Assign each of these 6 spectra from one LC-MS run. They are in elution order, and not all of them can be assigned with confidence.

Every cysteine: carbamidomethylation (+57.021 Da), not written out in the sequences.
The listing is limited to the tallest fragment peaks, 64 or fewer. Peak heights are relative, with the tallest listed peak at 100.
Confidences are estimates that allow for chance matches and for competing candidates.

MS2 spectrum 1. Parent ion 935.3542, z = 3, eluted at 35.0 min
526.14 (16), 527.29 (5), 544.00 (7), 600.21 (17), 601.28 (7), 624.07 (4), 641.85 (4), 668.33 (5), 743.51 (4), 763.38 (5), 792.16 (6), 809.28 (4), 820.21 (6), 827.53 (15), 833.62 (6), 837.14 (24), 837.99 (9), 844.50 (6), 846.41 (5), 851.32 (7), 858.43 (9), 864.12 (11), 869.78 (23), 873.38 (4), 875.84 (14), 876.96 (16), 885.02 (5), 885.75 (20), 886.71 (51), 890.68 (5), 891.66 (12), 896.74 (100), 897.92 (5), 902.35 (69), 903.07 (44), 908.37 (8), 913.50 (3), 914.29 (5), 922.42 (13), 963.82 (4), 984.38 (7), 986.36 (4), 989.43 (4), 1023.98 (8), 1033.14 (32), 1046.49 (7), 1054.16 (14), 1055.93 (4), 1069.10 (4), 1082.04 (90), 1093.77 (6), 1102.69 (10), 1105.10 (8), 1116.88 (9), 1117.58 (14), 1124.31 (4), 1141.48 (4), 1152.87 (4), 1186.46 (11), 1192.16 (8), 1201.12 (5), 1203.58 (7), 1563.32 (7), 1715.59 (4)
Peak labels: no assignments
Interpretation: not identified
Observed mass: 2803.041 Da

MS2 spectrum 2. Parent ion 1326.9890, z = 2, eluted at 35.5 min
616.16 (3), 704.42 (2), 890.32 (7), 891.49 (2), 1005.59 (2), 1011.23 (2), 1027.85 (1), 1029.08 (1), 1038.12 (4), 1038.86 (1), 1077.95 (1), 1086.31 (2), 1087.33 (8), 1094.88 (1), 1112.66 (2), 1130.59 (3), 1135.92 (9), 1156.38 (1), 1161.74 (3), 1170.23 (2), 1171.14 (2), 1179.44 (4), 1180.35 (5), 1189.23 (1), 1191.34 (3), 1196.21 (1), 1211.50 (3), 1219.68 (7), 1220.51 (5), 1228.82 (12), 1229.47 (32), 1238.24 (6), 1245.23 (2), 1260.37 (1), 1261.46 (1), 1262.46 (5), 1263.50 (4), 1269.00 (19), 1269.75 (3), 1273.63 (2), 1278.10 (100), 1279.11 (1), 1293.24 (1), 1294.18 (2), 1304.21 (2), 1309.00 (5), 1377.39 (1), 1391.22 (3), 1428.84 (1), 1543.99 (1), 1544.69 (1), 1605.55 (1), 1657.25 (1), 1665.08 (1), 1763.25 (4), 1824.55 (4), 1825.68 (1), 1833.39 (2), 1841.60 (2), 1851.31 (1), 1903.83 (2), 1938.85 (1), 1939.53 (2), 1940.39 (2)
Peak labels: y7 at 704.42 | y9 +GE at 890.32 | y12 +GED at 1191.34 | y13 +A at 1262.46 | y18 at 1939.53 | y21 2+ +PAY at 1135.92 | b11 at 1391.22 | b15 at 1763.25 | y18-H3PO4 at 1841.60 | b6-H3PO4 at 616.16 | b9-H3PO4 at 1011.23 | b11-H3PO4 at 1293.24 | precursor-H3PO4 2+ at 1278.10 | y9 isotope at 891.49 | y13 isotope at 1263.50 | y18 isotope at 1940.39
Interpretation: TNS[Phospho]PAYS[Phospho]DIS[Phospho]DAGEDGEGKVDSAK [70%]; alternatively T[Phospho]NSPAYS[Phospho]DIS[Phospho]DAGEDGEGKVDSAK [15%]
Too few site-determining ions to place the modification firmly.
Observed mass: 2651.963 Da

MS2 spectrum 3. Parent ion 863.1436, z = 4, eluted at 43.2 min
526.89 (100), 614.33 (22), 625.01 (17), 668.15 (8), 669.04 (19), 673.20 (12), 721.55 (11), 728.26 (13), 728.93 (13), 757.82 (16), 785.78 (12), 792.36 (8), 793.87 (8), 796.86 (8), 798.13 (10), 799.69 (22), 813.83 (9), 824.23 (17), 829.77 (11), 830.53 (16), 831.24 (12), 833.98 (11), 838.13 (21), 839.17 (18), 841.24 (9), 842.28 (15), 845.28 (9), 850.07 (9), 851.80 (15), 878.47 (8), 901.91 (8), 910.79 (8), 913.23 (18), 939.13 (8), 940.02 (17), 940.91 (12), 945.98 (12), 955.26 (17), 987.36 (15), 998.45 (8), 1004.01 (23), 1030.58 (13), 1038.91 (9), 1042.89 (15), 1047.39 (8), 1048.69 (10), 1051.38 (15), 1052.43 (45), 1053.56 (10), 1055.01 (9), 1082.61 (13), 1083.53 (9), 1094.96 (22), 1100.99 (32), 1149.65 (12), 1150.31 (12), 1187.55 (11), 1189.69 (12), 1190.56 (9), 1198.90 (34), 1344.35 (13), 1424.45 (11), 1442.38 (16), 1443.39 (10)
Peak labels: y6 at 614.33 | y7 +N at 728.26 | y8 +N at 842.28 | y10 +PL at 1052.43 | y10 2+ at 526.89 | y19 2+ at 1004.01 | y20 2+ +S at 1047.39 | b8 at 939.13 | b13 at 1442.38 | b20 2+ at 1100.99 | b21 2+ +P at 1149.65 | b22 2+ +V at 1198.90 | y20-H3PO4 2+ at 998.45 | y21-H3PO4 2+ at 1055.01 | b8-H3PO4 at 841.24 | b13-H2O at 1424.45 | y9 or y18 2+ at 955.26 | y10 isotope at 1053.56 | b13 isotope at 1443.39
Interpretation: AQS[Phospho]TNQTQTDSLSPS[Phospho]PNPVSPVPLNNPTSGPR via the M+1 peak [15%]; alternatively AQS[Phospho]TNQTQTDSLSPSPNPVS[Phospho]PVPLNNPTSGPR via the M+1 peak [10%]; alternatively AQSTNQTQTDS[Phospho]LSPS[Phospho]PNPVSPVPLNNPTSGPR via the M+1 peak [10%]; alternatively AQST[Phospho]NQTQTDSLSPS[Phospho]PNPVSPVPLNNPTSGPR via the M+1 peak [10%]
Too few site-determining ions to place the modification firmly.
Observed mass: 3448.545 Da (M+1 peak)

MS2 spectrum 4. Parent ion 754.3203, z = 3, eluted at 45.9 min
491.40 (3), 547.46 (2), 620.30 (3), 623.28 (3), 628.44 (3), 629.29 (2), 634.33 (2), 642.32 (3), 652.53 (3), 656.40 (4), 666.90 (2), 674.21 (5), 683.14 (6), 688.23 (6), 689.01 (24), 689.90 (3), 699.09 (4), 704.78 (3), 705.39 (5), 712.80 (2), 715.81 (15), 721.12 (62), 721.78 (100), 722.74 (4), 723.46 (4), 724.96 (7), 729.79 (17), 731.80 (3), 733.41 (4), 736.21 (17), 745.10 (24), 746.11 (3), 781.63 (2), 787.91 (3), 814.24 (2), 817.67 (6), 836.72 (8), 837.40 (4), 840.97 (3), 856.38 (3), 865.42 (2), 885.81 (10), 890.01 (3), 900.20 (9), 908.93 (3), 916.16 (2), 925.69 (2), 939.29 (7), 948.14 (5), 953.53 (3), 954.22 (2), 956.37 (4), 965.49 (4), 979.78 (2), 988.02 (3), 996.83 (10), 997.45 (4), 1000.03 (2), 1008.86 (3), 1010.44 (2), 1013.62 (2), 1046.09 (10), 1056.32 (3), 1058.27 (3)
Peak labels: y5 at 491.40 | y6 +E at 620.30 | y7 +L at 733.41 | y8 +S[Phospho] at 900.20 | y19 2+ at 1046.09 | b6 at 628.44 | b16 2+ at 885.81 | y19-H3PO4 2+ at 996.83 | b14-H3PO4 2+ at 715.81 | b17-H3PO4 2+ at 865.42 | b18-H3PO4 2+ at 908.93 | b19-H3PO4 2+ at 965.49 | precursor-H3PO4 3+ at 721.78
Interpretation: GIDVSRAS[Phospho]LGS[Phospho]SAS[Phospho]LEGSLSK [20%]; alternatively GIDVSRASLGS[Phospho]S[Phospho]AS[Phospho]LEGSLSK [20%]; alternatively GIDVSRAS[Phospho]LGSS[Phospho]AS[Phospho]LEGSLSK [20%]; alternatively GIDVSRAS[Phospho]LGS[Phospho]S[Phospho]ASLEGSLSK [15%]
Too few site-determining ions to place the modification firmly.
Observed mass: 2259.939 Da

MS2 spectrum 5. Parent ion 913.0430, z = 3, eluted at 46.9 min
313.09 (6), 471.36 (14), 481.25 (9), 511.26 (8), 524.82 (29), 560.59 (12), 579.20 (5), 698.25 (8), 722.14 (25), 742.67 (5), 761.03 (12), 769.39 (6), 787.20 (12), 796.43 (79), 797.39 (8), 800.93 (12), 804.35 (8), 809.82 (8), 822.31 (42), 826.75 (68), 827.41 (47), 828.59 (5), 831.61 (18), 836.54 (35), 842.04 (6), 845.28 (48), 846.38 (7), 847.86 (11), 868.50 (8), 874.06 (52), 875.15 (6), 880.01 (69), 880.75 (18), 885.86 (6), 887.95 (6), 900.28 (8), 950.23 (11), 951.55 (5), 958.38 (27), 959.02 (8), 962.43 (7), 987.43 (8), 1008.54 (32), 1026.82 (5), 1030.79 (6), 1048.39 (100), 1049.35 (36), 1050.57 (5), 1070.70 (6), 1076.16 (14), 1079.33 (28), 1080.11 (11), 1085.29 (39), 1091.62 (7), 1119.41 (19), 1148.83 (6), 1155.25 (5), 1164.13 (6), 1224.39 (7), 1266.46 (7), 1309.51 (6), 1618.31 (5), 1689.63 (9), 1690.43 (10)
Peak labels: y5 at 471.36 | y8 +PSS[Phospho] at 822.31 | y10 +PE at 1048.39 | y10 2+ at 524.82 | y11 +A at 1119.41 | y11 2+ at 560.59 | y12 +F at 1266.46 | y14 2+ +SM at 742.67 | y16 2+ +PA at 826.75 | y19 2+ +S[Phospho]PV at 1008.54 | y22 2+ +PVD at 1164.13 | b6 at 722.14 | b9 +S[Phospho]PV at 1085.29 | b14 2+ at 809.82 | b15 +A at 1689.63 | b15 2+ at 845.28 | y8-H2O at 804.35 | y11-H3PO4 2+ at 511.26 | y15-H2O 2+ at 769.39 | b3-H3PO4 at 313.09 | b9-H3PO4 at 987.43 | b14-H3PO4 2+ at 761.03 | b14-H2O 2+ at 800.93 | b15-H3PO4 2+ at 796.43 | b15-H2O 2+ at 836.54 | a5 at 579.20 | b17 2+ or b18-H3PO4 2+ at 958.38 | precursor-H3PO4 3+ at 880.01 | y10 isotope at 1049.35
Interpretation: SRS[Phospho]PVDS[Phospho]PVPASMFAPEPSS[Phospho]PGAAR [75%]; alternatively SRS[Phospho]PVDS[Phospho]PVPASMFAPEPS[Phospho]SPGAAR [10%]; alternatively S[Phospho]RSPVDS[Phospho]PVPASMFAPEPSS[Phospho]PGAAR [5%]
Too few site-determining ions to place the modification firmly.
Observed mass: 2736.107 Da

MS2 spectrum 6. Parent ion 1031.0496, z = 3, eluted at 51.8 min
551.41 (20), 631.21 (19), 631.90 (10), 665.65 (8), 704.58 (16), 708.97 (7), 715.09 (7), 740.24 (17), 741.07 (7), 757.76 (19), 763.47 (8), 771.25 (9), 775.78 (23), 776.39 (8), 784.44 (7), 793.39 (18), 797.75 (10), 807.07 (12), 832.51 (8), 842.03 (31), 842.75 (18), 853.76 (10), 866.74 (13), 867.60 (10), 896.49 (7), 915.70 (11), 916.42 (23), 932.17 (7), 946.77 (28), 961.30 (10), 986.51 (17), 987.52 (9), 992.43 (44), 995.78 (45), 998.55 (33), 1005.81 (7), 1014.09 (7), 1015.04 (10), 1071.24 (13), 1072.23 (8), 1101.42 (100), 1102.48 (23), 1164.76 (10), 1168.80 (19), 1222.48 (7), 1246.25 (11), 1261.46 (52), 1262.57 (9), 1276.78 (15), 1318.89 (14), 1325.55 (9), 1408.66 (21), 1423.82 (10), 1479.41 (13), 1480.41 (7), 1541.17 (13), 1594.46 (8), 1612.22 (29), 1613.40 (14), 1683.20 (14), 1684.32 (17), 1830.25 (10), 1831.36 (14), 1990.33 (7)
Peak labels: y7 at 763.47 | y10 +PQL at 1101.42 | y10 2+ at 551.41 | y11 +C at 1261.46 | y12 +F at 1408.66 | y13 +A at 1479.41 | y13 2+ at 740.24 | y14 2+ +A at 775.78 | y15 2+ +L at 832.51 | y17 2+ +EE at 961.30 | y22 2+ at 1318.89 | b11 2+ at 715.09 | b12 +L at 1541.17 | b12 2+ at 771.25 | b13 +A at 1612.22 | b13 2+ at 807.07 | b14 +A at 1683.20 | b14 2+ at 842.03 | b15 +F at 1830.25 | b15 2+ at 915.70 | b16 +C at 1990.33 | b16 2+ at 995.78 | b19 2+ +PQL at 1164.76 | b20 2+ +D at 1222.48 | b24 2+ at 1423.82 | b11-H3PO4 2+ at 665.65 | b13-H2O at 1594.46 | b13-H3PO4 2+ at 757.76 | b13-H2O 2+ at 797.75 | b14-H3PO4 2+ at 793.39 | b15-H3PO4 2+ at 866.74 | b16-H3PO4 2+ at 946.77 | y6-NH3 or y11 2+ at 631.21 | y9-H2O or b16-H2O 2+ at 986.51 | precursor-H3PO4 3+ at 998.55 | y10 isotope at 1102.48 | y11 isotope at 1262.57 | y13 isotope at 1480.41 | b13 isotope at 1613.40 | b14 isotope at 1684.32 | b15 isotope at 1831.36
Interpretation: ATDS[Phospho]HS[Phospho]DS[Phospho]EEELAAFCPQLDDSTVAR [40%]; alternatively AT[Phospho]DSHS[Phospho]DS[Phospho]EEELAAFCPQLDDSTVAR [25%]; alternatively AT[Phospho]DS[Phospho]HSDS[Phospho]EEELAAFCPQLDDSTVAR [20%]; alternatively AT[Phospho]DS[Phospho]HS[Phospho]DSEEELAAFCPQLDDSTVAR [10%]
Too few site-determining ions to place the modification firmly.
Observed mass: 3090.127 Da

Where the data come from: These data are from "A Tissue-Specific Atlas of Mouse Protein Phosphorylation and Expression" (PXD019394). The sample derives from Mus musculus. Tissue protein extracts separated by SDS-PAGE (65 µg), gel slices digested in-gel with trypsin; phosphopeptides enriched by SCX fractionation and IMAC; LC-MS/MS on LTQ-Velos-Orbitrap. Digest: trypsin. Fragmentation technique: CID. Fragment m/z values are accurate only to about 0.5.